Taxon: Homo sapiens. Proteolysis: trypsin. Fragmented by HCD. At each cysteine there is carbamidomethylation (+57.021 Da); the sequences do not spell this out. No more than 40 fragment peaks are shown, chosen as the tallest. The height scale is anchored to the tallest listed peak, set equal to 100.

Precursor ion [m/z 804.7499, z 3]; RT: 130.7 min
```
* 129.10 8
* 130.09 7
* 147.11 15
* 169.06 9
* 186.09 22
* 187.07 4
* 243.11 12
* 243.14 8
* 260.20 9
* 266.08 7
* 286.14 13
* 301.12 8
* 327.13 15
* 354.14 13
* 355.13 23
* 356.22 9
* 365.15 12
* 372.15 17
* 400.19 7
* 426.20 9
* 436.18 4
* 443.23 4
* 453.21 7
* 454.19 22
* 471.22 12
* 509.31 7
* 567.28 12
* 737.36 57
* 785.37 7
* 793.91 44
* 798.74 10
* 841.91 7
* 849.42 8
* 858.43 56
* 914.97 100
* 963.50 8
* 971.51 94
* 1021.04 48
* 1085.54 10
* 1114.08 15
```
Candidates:
- ANGEVIIEIPTRACEGQENAIK, probability 90%
Mods: only the fixed ones
Molecular formula: C101H170N30O36S
Calculated monoisotopic mass: 2411.2115 Da
Intensity explained: 89%
Bonds covered: 10 of 21
Neutral mass: 2411.228 Da
Explained peaks:
y16++	914.97
y17++	971.51
y13++	737.36
y15++	858.43
y18++	1021.04
y14++	793.91
b4-NH3	355.13
b5-NH3	454.19
b2	186.09
b4	372.15
y20++	1114.08
y1	147.11
b4-H2O	354.14
internal GEV	286.14
b5	471.22
b6-NH3	567.28
b3	243.11
p-H2O+++	798.74
internal IIE	356.22
b2-NH3	169.06
y2	260.20
y1-H2O	129.10
y15-H2O++	849.42
internal IE	243.14
internal NGE	301.12
b5-H2O	453.21
y1-NH3	130.09
internal NGEV	400.19
internal GE	187.07
a5	443.23